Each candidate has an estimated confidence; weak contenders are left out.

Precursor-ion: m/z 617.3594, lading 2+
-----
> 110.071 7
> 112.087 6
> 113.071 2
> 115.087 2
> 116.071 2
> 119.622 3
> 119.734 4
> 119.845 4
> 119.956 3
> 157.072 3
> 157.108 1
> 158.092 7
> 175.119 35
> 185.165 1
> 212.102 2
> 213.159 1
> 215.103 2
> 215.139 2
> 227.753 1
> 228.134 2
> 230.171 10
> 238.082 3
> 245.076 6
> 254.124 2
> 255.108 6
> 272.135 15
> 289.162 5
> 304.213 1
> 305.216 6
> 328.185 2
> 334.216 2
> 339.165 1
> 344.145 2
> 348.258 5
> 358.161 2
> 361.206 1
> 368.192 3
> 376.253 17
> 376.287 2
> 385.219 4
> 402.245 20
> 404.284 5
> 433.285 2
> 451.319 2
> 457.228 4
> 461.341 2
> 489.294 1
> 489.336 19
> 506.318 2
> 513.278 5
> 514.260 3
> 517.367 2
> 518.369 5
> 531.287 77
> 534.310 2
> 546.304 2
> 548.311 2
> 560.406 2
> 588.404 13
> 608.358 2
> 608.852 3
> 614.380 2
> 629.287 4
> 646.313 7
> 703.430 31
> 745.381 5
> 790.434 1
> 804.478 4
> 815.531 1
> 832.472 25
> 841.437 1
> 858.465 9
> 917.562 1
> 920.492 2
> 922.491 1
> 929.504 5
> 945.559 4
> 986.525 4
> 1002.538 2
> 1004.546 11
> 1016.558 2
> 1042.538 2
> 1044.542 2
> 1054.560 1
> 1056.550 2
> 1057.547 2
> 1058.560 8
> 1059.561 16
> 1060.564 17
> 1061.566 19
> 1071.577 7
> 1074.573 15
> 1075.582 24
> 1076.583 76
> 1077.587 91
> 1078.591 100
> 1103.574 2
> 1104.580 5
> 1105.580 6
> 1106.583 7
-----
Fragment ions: y1+ 175.119, y2+ 289.162, y3+ 402.245, y4+ 531.287, y5+ 646.313, y6+ 745.381, y7+ 858.465, b1+ 376.253, b2+ 489.336, b3+ 588.404, b4+ 703.430, b5+ 832.472, b6+ 945.559, y1-H2O+ 157.108, y1-NH3+ 158.092, y2-NH3+ 272.135, y3-NH3+ 385.219, y4-H2O+ 513.278, y4-NH3+ 514.260, y5-NH3+ 629.287, y7-NH3+ 841.437, a1+ 348.258, a2+ 461.341, a3+ 560.406, a5+ 804.478, a6+ 917.562, prec-H2O++ 608.358, internal-LVD 328.185, internal-VDE 344.145, internal-DEL 358.161, internal-LVDE 457.228, imm R-NH3 112.087, intact tag 305.216
Peptide: (+304.21)-ALVDELNR, secure
Mods: a TMTpro tag on the N-terminus
Calculated mass: 1232.7049 Da
Error: -0.6 ppm
Cleavages seen: 7 of 7
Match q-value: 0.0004
Source protein: Cytoplasmic dynein 2 heavy chain 1 (DYNC2H1, Q8NCM8)
Protein's organism: Homo sapiens
Stretches of unproven order: none

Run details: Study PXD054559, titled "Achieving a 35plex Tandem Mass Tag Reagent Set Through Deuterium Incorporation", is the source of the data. The material is from Homo sapiens. Enzyme used for proteolysis: trypsin. Fragmentation technique: HCD.